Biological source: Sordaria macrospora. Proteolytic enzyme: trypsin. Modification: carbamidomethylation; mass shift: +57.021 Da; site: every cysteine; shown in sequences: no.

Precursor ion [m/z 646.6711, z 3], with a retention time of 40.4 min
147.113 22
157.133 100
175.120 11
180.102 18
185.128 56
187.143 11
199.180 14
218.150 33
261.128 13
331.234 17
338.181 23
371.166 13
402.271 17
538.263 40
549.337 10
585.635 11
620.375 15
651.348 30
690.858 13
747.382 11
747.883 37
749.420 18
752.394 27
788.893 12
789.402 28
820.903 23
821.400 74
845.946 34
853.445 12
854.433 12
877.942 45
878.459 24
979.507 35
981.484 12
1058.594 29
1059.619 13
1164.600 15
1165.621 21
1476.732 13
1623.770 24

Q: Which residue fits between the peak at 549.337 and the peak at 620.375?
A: That is a gap of 71.038, so it matches alanine (A) (residue mass 71.037).

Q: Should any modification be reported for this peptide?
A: Yes. On the peptide: oxidation on M4.

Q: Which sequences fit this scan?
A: {"ALIM[Oxidation]NSQGKTEEAFALAK": 0.99}

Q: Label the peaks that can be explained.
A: 147.113 = y1 | 218.150 = y2 | 331.234 = y3 | 402.271 = y4 | 549.337 = y5 | 620.375 = y6 | 749.420 = y7 | 878.459 = y8 | 979.507 = y9 | 747.382 = y14++ | 820.903 = y15++ | 185.128 = b2 | 1476.732 = y14-NH3 | 1623.770 = y15-NH3 | 157.133 = a2 | 261.128 = internal-IM[Oxidation]

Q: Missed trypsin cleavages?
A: 1 left uncut: after K9.

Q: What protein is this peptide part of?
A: NMDA receptor-regulated protein 1 (SMACR_03026, A0A8S8ZTY5), residues 50 to 67.

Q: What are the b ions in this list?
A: b2.